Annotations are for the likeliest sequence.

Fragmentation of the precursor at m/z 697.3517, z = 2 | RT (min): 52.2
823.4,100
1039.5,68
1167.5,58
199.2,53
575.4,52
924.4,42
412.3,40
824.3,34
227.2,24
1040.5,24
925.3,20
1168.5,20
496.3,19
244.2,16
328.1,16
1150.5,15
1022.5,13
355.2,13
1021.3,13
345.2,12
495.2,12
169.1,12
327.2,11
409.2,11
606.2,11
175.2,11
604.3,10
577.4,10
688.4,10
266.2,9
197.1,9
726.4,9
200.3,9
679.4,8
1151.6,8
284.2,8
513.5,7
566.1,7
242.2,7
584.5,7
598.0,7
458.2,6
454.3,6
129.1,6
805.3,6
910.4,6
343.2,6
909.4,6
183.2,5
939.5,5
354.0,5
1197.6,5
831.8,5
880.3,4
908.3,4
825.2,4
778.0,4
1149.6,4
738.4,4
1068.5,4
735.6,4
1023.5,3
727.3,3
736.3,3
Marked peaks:
175.2	y1 +R
409.2	y3 +SF
496.3	y4 +S
726.4	y6 +TE
823.4	y7 +P
412.3	y7 2+
924.4	y8 +T
1039.5	y9 +D
1167.5	y10 +Q
584.5	y10 2+
227.2	b2 +LI
355.2	b3 +Q
805.3	y7-H2O
1022.5	y9-NH3
1149.6	y10-H2O
1150.5	y10-NH3
575.4	y10-H2O 2+
880.3	b8-H2O
199.2	a2
327.2	a3
688.4	parent-H2O 2+
727.3	y6 isotope
824.3	y7 isotope
925.3	y8 isotope
1023.5	y9-NH3 isotope
1040.5	y9 isotope
1151.6	y10-NH3 isotope
1168.5	y10 isotope
Top candidate: LIQDTPTESSFR
Est. probability: 0.99
Molecular formula: C60H96N16O22; Calculated monoisotopic mass: 1392.6885 Da; Explained intensity: 72%; Cleavages seen: 8 of 11; Protein match: Carboxypeptidase D isoform X1 (cpda, A0ACD6B5H7); Location: 884-895; Neutral mass: 1392.689 Da; Residues whose order the peaks leave open: T7-E8, S10-F11

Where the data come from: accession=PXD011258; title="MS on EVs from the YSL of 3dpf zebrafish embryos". Sampled organism(s): Danio rerio. The protein sample was treated with trypsin for digestion. Acquisition details: instrument LTQ Orbitrap, fragmentation HCD. Fragment tolerance: 0.5 m/z.